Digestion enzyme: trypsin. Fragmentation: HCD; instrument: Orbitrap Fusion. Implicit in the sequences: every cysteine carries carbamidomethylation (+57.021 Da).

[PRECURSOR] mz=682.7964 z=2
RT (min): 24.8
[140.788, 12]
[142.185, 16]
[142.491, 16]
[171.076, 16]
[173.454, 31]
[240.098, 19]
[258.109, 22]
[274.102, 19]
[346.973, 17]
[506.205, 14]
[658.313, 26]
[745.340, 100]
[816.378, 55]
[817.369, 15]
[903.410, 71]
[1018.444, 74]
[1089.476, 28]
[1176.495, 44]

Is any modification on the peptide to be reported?
Yes. Modification list: a heavy SILAC label on R14.

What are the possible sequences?
#1 STSADSASSSDTSR(+6.02)	99%

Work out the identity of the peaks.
{"171.076": "b2-H2O", "258.109": "b3-H2O", "274.102": "internal SAD", "658.313": "y6", "745.340": "y7", "816.378": "y8", "903.410": "y9", "1018.444": "y10", "1089.476": "y11", "1176.495": "y12"}

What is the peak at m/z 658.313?
The annotation at m/z 658.313 is y6, which stands for the last 6 residues (SSDTSR), charge 1+.

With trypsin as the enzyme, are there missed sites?
Missed cleavages: none.

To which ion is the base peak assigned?
That's y7 at m/z 745.340, in other words the last 7 residues (SSSDTSR), charge 1+.

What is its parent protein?
Serine/arginine repetitive matrix protein 2 (SRRM2, Q9UQ35), residues 263 to 276.